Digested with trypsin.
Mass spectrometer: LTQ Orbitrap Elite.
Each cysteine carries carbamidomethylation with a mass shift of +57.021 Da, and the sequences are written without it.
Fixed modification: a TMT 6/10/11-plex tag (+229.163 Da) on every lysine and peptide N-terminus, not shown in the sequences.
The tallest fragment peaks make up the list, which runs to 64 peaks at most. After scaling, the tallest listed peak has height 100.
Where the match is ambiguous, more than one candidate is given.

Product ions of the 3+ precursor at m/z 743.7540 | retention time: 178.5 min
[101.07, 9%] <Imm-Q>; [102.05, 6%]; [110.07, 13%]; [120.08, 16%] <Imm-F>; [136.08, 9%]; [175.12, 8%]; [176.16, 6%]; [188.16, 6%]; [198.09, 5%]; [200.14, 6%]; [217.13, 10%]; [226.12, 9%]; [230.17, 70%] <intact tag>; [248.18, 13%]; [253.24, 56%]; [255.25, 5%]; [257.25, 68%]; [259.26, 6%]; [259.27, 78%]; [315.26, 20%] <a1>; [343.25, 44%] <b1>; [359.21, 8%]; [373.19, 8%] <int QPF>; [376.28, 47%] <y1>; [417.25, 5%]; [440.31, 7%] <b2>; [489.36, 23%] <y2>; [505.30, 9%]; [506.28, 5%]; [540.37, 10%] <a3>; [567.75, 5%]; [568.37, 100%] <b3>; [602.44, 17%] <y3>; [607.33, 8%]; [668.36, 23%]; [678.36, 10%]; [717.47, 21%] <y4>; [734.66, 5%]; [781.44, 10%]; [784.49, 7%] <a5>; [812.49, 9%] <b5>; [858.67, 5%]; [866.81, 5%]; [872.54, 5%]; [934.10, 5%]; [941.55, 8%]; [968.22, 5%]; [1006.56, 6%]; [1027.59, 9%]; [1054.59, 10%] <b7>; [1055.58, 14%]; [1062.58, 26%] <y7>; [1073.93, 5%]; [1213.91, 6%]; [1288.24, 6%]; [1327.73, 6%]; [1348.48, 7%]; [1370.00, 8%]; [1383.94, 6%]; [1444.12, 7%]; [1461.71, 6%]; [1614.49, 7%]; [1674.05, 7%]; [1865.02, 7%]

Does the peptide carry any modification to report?
No, none.

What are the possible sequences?
IPQPFQNIGCQDLLK - almost certain, 99%

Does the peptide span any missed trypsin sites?
No site was missed.

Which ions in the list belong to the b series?
b1, b2, b3, b5 and b7.